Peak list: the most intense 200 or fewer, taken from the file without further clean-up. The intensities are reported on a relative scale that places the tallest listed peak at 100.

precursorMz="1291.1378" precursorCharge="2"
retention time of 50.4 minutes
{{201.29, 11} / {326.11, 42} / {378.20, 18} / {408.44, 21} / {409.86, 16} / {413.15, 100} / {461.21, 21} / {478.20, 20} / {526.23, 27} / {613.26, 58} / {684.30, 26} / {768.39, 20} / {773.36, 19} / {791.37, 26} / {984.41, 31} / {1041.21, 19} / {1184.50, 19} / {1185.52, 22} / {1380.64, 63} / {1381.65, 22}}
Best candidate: DVVM[Oxidation]TQTPLSLPVSLGDQASISC[Trioxidation]R
Confidence: 40%
Close rivals: other (60%)
Measured neutral mass: 2580.261 Da
Peak assignments: y2 at 326.11; y3 at 413.15; b4 at 461.21; internal M[Oxidation]TQT at 478.20; y4 at 526.23; y5 at 613.26; y6 at 684.30; b7-H2O at 773.36; b7 at 791.37; y9 at 984.41; y13 at 1380.64

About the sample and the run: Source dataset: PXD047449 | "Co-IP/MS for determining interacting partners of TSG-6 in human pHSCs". Sample organism: Homo sapiens. The proteins underwent trypsin digestion. Tandem mass spectra were obtained on Orbitrap Fusion by means of HCD fragmentation.